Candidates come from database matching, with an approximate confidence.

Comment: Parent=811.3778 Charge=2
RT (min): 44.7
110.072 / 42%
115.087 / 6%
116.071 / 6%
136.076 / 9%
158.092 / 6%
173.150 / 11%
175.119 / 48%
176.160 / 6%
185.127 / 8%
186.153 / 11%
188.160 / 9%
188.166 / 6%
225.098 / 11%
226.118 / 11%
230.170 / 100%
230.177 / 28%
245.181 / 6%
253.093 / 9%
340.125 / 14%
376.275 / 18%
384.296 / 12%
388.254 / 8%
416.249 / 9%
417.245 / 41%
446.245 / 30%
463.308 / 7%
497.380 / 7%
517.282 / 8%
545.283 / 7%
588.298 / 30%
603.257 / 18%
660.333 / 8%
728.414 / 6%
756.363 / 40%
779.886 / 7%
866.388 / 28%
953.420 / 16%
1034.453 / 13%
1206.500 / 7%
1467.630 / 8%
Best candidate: [TMT6plex]-WGDYDSHDIER
Certainty: very high, 99%
Modifications: a TMT 6/10/11-plex tag on the N-terminus
Chemical formula: C68[13C]4H101N18[15N]O24
Calculated monoisotopic mass: 1620.7371 Da
Intensity explained: 67%
Bonds covered: 6 of 10
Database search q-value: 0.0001
Source protein: Pre-mRNA-processing-splicing factor 8 (PRPF8, Q6P2Q9)
What each peak is: 175.119: y(1), 417.245: y(3), 756.363: y(6), 1034.453: y(8), 1206.500: y(10), 416.249: b(1), 588.298: b(3), 866.388: b(5), 953.420: b(6), 603.257: b(8)++, 158.092: y(1)-NH3, 388.254: a(1), 225.098: internal SH, 253.093: internal HD, 340.125: internal DSH, 110.072: imm. H, 136.076: imm. Y, 230.170: tag ion

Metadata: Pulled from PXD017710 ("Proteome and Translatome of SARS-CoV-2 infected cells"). In terms of species, the sample is from Homo sapiens. Recorded for this sample: run type: fraction series; material: cells; fraction: 1. The proteins underwent trypsin digestion. Note that the data were acquired on Q Exactive HF with HCD fragmentation.